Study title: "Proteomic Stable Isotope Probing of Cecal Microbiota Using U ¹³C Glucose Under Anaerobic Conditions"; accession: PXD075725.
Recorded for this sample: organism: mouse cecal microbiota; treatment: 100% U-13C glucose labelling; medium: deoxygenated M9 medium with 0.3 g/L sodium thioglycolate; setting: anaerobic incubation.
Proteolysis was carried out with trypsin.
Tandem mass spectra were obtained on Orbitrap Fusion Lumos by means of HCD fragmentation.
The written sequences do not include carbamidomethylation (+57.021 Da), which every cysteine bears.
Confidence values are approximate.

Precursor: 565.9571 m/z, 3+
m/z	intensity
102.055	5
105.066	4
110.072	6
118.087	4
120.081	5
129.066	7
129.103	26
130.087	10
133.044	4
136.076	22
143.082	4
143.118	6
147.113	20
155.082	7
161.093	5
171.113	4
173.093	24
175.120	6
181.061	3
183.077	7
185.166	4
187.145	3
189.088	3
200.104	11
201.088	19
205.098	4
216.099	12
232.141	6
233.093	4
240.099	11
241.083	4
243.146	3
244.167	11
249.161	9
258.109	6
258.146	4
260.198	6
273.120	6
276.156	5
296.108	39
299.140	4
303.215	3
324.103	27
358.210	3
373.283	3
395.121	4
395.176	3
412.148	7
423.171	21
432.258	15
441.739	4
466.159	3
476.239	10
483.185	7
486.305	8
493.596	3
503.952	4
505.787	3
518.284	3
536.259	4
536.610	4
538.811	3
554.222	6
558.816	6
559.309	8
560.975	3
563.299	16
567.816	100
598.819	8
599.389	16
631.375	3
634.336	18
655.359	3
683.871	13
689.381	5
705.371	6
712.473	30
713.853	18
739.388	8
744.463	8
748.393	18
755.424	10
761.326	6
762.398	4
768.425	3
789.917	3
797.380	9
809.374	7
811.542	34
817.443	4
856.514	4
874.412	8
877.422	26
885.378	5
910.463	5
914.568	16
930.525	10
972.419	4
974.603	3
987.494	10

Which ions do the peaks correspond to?
m/z 147.113: y1
m/z 276.156: y2
m/z 518.284: y4
m/z 768.425: y6
m/z 505.787: y8++
m/z 563.299: y9++
m/z 598.819: y10++
m/z 655.359: y11++
m/z 683.871: y12++
m/z 748.393: y13++
m/z 201.088: b2
m/z 129.103: y1-H2O
m/z 130.087: y1-NH3
m/z 258.146: y2-H2O
m/z 739.388: y13-H2O++
m/z 183.077: b2-H2O
m/z 173.093: a2
m/z 102.055: immonium E
m/z 110.072: immonium H

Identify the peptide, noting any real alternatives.
AEEGLADNKHILEEK [0.99]

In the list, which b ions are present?
b2.

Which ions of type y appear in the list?
y1, y2, y4, y6, y8, y9, y10, y11, y12 and y13.

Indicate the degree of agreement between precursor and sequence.
The expected m/z is 565.9565, making the error +1.1 ppm.